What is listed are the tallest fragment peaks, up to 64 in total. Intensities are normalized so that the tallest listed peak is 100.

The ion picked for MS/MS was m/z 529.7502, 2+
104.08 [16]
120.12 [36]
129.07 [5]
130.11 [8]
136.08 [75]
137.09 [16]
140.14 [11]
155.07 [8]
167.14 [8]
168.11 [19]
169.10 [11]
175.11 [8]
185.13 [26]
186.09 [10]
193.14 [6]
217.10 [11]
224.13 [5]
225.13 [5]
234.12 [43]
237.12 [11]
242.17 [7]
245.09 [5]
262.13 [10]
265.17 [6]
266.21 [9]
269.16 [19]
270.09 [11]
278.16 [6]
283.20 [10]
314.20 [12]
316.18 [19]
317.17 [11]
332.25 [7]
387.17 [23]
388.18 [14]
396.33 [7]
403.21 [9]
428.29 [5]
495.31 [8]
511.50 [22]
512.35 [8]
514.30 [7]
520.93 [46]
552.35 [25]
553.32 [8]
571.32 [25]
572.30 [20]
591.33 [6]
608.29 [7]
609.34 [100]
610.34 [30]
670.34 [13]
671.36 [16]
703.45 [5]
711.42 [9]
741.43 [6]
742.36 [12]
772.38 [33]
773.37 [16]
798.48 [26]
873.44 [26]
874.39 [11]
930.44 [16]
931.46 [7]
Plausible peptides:
- QGTYGGYFR[Label:13C(6)15N(4)] - 0.99
Modifications: a heavy SILAC label on R9
Mass error: +0.2 ppm
Cleavages seen: 8 of 8
Order not fixed by the main ion series: none
Labelled peaks:
185.13 → y1 +R[Label:13C(6)15N(4)]
332.25 → y2 +F
495.31 → y3 +Y
552.35 → y4 +G
609.34 → y5 +G
772.38 → y6 +Y
873.44 → y7 +T
930.44 → y8 +G
186.09 → b2 +QG
167.14 → y1-H2O
314.20 → y2-H2O
591.33 → y5-H2O
428.29 → y7-H2O++
269.16 → b3-H2O
168.11 → b2-H2O or y1-NH3
520.93 → precursor-H2O++
120.12 → imm(F)
136.08 → imm(Y)
553.32 → y4 13C
610.34 → y5 13C
773.37 → y6 13C
931.46 → y8 13C

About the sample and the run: Biological source: Homo sapiens. Which instrument? Orbitrap Fusion. Low-resolution MS/MS; allow 0.5 m/z on fragment masses.